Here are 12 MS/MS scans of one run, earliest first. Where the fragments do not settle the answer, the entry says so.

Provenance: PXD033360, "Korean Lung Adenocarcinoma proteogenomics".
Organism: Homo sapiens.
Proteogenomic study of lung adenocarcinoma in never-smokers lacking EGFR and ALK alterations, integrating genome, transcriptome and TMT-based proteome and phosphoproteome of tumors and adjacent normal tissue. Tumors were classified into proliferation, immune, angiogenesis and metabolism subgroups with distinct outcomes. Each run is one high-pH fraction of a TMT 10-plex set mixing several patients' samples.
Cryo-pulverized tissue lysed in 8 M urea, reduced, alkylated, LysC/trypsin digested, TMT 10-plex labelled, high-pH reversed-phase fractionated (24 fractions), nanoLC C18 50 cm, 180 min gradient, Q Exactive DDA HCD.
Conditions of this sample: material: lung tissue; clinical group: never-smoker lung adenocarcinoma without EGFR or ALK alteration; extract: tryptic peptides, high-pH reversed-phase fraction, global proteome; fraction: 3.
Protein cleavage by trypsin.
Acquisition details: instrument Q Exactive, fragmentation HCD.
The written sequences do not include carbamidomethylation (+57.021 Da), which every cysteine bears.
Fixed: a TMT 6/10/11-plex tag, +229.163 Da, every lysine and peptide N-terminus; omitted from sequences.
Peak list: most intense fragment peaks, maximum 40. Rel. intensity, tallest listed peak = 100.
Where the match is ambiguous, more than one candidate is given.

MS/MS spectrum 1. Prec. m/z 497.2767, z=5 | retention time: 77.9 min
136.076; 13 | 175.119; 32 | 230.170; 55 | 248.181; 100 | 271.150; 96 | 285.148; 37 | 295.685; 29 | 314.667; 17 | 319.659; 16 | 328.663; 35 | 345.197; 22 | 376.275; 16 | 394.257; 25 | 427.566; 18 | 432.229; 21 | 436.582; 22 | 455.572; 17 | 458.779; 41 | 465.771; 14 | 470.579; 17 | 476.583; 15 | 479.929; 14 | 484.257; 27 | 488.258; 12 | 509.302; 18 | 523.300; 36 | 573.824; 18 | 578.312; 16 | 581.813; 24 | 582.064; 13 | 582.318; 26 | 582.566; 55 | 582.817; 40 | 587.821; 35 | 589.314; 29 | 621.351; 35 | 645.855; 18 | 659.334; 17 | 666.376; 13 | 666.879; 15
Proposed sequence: KAEEEELARPPREQGQR picked at isotope +1 (0.85)
Mods: only the fixed ones
Monoisotopic mass: 2480.3501 Da
Taxon: Homo sapiens
Explained peaks: 175.119: y1, 230.170: intact tag, 394.257: b3 2+, 436.582: y11 3+, 458.779: b4 2+, 484.257: y8 2+, 488.258: y4, 523.300: b5 2+, 587.821: b6 2+, 589.314: y10-NH3 2+, 645.855: y11-NH3 2+

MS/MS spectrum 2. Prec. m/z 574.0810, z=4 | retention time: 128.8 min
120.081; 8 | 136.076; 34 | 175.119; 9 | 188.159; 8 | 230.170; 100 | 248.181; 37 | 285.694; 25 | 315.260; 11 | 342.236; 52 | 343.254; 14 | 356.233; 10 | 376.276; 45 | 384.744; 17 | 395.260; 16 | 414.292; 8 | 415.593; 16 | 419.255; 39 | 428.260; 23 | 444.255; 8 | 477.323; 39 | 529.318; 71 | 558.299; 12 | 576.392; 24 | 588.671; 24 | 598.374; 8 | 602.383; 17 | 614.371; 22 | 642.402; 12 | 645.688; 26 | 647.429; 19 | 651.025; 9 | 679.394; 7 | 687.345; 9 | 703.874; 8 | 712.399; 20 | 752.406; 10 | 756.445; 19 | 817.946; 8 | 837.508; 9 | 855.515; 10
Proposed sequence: LADINYEGRLEAVSRK picked at isotope +1 (0.99)
Mods: only the fixed ones
Monoisotopic mass: 2291.3003 Da
Taxon: Homo sapiens
Explained peaks: 136.076: Y immonium, 230.170: intact tag, 315.260: a1, 343.254: b1, 376.276: y1, 395.260: y5 2+, 414.292: b2, 415.593: y9 3+, 529.318: b3, 588.671: y13 3+, 602.383: y3-NH3, 614.371: y9-NH3 2+, 642.402: b4, 752.406: b11 2+, 756.445: b5

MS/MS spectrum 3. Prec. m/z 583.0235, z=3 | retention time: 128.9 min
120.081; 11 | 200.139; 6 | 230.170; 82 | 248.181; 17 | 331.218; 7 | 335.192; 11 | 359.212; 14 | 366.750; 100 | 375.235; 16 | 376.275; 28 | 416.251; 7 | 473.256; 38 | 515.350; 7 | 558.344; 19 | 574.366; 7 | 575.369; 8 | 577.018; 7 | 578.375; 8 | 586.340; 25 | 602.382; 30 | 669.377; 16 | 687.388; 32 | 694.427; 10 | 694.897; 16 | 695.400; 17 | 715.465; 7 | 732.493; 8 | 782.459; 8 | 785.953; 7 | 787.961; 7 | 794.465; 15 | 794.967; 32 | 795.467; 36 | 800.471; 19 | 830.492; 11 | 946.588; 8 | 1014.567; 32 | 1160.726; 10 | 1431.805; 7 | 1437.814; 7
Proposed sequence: ENITIVDISRK picked at isotope +1 (0.99)
Mods: only the fixed ones
Monoisotopic mass: 1745.0453 Da
Taxon: Homo sapiens
Explained peaks: 230.170: intact tag, 331.218: a1, 359.212: b1, 366.750: y4 2+, 376.275: y1, 473.256: b2, 515.350: y2-NH3, 558.344: a3, 577.018: parent-NH3 3+, 586.340: b3, 602.382: y3-NH3, 669.377: b4-H2O, 687.388: b4, 694.427: y10 2+, 715.465: y4-NH3, 732.493: y4, 782.459: b5-H2O, 800.471: b5, 830.492: y5-NH3, 946.588: y6, 1014.567: b7, 1160.726: y8

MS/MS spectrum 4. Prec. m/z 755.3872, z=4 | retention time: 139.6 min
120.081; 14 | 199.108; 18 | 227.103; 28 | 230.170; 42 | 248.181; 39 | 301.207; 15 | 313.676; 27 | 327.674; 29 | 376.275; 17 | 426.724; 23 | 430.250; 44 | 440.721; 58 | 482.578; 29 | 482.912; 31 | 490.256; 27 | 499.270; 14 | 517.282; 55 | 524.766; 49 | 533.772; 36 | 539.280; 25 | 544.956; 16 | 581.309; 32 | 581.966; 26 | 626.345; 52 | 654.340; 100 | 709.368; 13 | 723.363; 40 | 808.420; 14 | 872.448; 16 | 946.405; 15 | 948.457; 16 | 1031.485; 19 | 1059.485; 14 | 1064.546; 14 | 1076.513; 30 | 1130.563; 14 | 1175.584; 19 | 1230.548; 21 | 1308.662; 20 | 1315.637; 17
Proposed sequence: AESHPEVSIEHLGQVVQCSREEGLV (0.90)
Mods: only the fixed ones
Monoisotopic mass: 3017.5079 Da
Taxon: Homo sapiens
Specificity: one end was not made by the enzyme
Explained peaks: 199.108: internal-PE-CO, 227.103: internal-PE, 230.170: intact tag, 301.207: b1, 327.674: b4 2+, 430.250: b2, 440.721: b6 2+, 482.578: b11 3+, 482.912: b11 3+ iso1, 490.256: b7 2+, 499.270: b3-H2O, 517.282: b3, 524.766: b8-H2O 2+, 533.772: b8 2+, 539.280: b13 3+, 581.309: b9-H2O 2+, 581.966: b14 3+, 626.345: a4, 654.340: b4, 723.363: b11 2+, 808.420: b13 2+, 872.448: b14 2+, 1059.485: y9-H2O, 1308.662: b10

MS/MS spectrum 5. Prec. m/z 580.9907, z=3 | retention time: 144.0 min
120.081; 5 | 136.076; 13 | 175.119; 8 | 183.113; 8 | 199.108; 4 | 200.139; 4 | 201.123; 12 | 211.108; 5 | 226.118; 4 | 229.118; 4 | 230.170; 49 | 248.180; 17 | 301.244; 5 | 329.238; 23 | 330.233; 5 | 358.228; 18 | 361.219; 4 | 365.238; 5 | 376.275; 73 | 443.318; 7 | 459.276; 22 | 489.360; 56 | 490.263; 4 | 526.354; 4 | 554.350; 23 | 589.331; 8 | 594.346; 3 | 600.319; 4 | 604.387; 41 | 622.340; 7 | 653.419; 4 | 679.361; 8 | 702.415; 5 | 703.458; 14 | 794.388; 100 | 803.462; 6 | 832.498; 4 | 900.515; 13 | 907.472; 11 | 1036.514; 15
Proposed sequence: QTYGDIEVDLK picked at isotope +2 (0.90)
Mods: only the fixed ones
Monoisotopic mass: 1737.9555 Da
Taxon: Homo sapiens
Explained peaks: 136.076: Y immonium, 201.123: internal-DI-CO, 229.118: internal-DI, 230.170: intact tag, 330.233: a1, 358.228: b1, 376.275: y1, 459.276: b2, 489.360: y2, 594.346: a3, 604.387: y3, 622.340: b3, 679.361: b4, 703.458: y4, 794.388: b5, 832.498: y5, 907.472: b6, 1036.514: b7

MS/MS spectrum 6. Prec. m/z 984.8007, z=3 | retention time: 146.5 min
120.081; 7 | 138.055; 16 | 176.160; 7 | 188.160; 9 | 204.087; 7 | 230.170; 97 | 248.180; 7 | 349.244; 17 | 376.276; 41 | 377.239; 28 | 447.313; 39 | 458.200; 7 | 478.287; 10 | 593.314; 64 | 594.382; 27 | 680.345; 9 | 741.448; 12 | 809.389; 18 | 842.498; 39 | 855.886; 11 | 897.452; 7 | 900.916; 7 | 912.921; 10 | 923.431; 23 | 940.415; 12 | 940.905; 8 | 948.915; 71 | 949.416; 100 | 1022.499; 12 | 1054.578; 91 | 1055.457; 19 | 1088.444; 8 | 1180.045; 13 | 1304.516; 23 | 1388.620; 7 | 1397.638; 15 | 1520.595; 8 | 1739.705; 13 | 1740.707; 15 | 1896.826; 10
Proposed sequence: FTDSENVCQERDADPDTFFAK picked at isotope +2 (0.95)
Mods: only the fixed ones
Monoisotopic mass: 2949.3856 Da
Taxon: Homo sapiens
Explained peaks: 120.081: F immonium, 230.170: intact tag, 349.244: a1, 376.276: y1, 377.239: b1, 447.313: y2, 458.200: internal-RDAD, 478.287: b2, 593.314: b3, 594.382: y3, 680.345: b4, 741.448: y4, 809.389: b5, 842.498: y5, 855.886: b12 2+, 923.431: b6, 948.915: b14 2+, 949.416: b14 2+ iso1, 1022.499: b7, 1054.578: y7, 1896.826: b14

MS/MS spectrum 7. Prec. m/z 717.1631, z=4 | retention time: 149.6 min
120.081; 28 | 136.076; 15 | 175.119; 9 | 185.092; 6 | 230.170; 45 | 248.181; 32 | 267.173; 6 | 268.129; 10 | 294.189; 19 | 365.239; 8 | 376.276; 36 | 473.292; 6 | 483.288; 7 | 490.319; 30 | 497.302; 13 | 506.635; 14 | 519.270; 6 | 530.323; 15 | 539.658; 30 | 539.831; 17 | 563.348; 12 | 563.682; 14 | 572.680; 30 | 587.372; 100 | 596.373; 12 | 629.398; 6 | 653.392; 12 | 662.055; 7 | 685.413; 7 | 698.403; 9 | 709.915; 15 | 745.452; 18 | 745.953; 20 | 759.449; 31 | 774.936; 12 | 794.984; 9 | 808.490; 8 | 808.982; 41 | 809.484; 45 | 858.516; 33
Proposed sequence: FKLPPGEYILVPSTFEPNK picked at isotope +2 (0.70)
Explained peaks: 120.081: F immonium, 136.076: Y immonium, 185.092: internal-PS, 230.170: intact tag, 294.189: y3 2+, 376.276: y1, 473.292: y2-NH3, 490.319: y2, 587.372: y3, 698.403: y4-H2O

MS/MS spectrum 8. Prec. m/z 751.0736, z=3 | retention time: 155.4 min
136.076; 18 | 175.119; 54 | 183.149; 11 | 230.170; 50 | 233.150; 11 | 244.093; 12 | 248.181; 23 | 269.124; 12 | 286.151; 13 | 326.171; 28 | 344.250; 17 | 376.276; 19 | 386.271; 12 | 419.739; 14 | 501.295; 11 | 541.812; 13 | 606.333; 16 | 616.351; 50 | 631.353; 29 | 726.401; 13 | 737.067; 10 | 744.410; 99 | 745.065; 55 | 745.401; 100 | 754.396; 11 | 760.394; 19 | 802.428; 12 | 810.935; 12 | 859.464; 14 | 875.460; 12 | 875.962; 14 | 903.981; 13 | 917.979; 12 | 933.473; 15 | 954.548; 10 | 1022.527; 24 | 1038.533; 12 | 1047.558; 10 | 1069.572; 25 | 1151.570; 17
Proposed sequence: RDLESLREYVESQLQR picked at isotope +1 (0.99)
Mods: only the fixed ones
Monoisotopic mass: 2249.1967 Da
Taxon: Homo sapiens
Explained peaks: 136.076: Y immonium, 175.119: y1, 230.170: intact tag, 286.151: y2-NH3, 386.271: b1, 501.295: b2, 541.812: b7-NH3 2+, 606.333: b8-NH3 2+, 631.353: y5, 726.401: b4-NH3, 745.065: parent-NH3 3+, 745.401: parent-NH3 3+ iso1, 754.396: y12 2+, 760.394: y6, 859.464: y7, 875.460: y14 2+, 875.962: y14 2+ iso1, 917.979: b13 2+, 1022.527: y8, 1151.570: y9

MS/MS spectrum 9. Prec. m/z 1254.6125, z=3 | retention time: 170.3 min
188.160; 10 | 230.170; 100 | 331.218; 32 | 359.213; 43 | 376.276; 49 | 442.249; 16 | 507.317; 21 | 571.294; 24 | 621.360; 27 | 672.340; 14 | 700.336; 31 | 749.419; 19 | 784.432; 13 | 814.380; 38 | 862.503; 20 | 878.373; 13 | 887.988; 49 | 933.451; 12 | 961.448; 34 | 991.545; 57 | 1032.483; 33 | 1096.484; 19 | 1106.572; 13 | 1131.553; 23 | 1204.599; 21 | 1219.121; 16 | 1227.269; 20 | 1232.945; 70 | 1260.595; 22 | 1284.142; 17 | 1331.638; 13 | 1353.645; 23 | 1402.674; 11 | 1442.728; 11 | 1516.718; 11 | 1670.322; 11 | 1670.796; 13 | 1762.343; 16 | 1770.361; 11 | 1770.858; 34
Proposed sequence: EM(+15.99)EENFAVEAANYQDTIGRLQDEIQNMK picked at isotope +1 (0.85)
Mods: oxidation on M2
Monoisotopic mass: 3759.8126 Da
Taxon: Homo sapiens
Explained peaks: 230.170: intact tag, 331.218: a1, 359.213: b1, 376.276: y1, 442.249: b2-CH4SO, 507.317: y2, 571.294: b3-CH4SO, 621.360: y3, 700.336: b4-CH4SO, 749.419: y4, 814.380: b5-CH4SO, 862.503: y5, 878.373: b5, 887.988: y13 2+, 961.448: b6-CH4SO, 991.545: y6, 1032.483: b7-CH4SO, 1096.484: b7, 1106.572: y7, 1131.553: b8-CH4SO, 1219.121: y19 2+, 1232.945: parent-CH4SO 3+, 1260.595: b9-CH4SO, 1331.638: b10-CH4SO, 1402.674: b11-CH4SO, 1516.718: b12-CH4SO

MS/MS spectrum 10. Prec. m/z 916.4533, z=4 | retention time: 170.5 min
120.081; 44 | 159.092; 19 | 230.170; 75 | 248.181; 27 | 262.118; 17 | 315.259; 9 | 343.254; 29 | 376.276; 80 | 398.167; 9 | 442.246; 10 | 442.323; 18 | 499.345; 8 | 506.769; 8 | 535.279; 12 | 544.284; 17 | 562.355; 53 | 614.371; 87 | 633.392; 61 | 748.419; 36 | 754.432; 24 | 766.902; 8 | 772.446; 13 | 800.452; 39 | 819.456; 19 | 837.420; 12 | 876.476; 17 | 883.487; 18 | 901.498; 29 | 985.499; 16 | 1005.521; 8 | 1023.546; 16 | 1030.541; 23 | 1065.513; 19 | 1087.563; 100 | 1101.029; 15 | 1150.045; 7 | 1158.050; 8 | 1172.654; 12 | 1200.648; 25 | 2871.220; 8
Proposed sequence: IVGDWTEGLFNACGCDKQEFQDAWK picked at isotope +1 (0.95)
Mods: only the fixed ones
Monoisotopic mass: 3660.7950 Da
Taxon: Homo sapiens
Explained peaks: 120.081: F immonium, 159.092: W immonium, 230.170: intact tag, 262.118: internal-FN, 315.259: a1, 343.254: b1, 376.276: y1, 442.323: b2, 499.345: b3, 562.355: y2, 614.371: b4, 633.392: y3, 748.419: y4, 800.452: b5, 819.456: y9 2+, 876.476: y5, 883.487: b6-H2O, 901.498: b6, 985.499: y12 2+, 1023.546: y6, 1030.541: b7, 1065.513: y13 2+, 1087.563: b8, 1101.029: y14 2+, 1158.050: y15 2+, 1172.654: a9, 1200.648: b9

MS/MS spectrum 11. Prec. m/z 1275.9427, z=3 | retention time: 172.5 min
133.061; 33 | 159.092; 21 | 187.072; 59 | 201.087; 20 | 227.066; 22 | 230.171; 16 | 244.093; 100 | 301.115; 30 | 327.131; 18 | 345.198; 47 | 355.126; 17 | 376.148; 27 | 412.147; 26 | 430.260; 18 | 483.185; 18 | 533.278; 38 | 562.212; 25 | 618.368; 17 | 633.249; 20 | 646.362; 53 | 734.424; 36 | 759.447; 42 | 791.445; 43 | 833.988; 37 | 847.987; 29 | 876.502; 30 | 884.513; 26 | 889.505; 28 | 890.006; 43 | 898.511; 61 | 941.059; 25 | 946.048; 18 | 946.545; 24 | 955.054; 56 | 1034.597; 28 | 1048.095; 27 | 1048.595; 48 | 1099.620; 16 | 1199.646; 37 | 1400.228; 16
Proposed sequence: DSTLIM(+15.99)QLLRDNLTLWTSDTQGDEAEAGEGGEN picked at isotope +1 (0.85)
Mods: oxidation on M6
Monoisotopic mass: 3823.7897 Da
Taxon: Homo sapiens
Explained peaks: 133.061: y1, 159.092: W immonium, 230.171: intact tag, 244.093: y2-H2O, 301.115: y3-H2O, 345.198: b1, 376.148: y4, 533.278: b3, 562.212: y6, 618.368: a4, 633.249: y7, 646.362: b4, 759.447: b5

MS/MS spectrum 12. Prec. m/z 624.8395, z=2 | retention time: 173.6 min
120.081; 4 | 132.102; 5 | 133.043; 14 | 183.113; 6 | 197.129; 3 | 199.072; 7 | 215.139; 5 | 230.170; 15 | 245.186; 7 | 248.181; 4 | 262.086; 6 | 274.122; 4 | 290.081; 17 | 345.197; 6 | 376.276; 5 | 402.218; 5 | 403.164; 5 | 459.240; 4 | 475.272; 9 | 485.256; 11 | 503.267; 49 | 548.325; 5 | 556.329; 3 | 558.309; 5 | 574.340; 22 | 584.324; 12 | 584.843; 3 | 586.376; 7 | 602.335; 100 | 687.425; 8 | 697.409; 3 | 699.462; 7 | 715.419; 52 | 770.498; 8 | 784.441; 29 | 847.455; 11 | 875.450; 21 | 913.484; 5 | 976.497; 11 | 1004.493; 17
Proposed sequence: DGTVLCELI (0.99)
Mods: only the fixed ones
Monoisotopic mass: 1247.6634 Da
Taxon: Homo sapiens
Specificity: one end was not made by the enzyme
Explained peaks: 132.102: y1, 133.043: C(cam) immonium, 230.170: intact tag, 245.186: y2, 262.086: internal-CE-CO, 274.122: internal-LC, 290.081: internal-CE, 345.197: b1, 402.218: b2, 403.164: internal-LCE, 475.272: a3, 485.256: b3-H2O, 503.267: b3, 574.340: a4, 584.324: b4-H2O, 602.335: b4, 687.425: a5, 697.409: b5-H2O, 715.419: b5, 847.455: y7, 875.450: b6, 976.497: a7, 1004.493: b7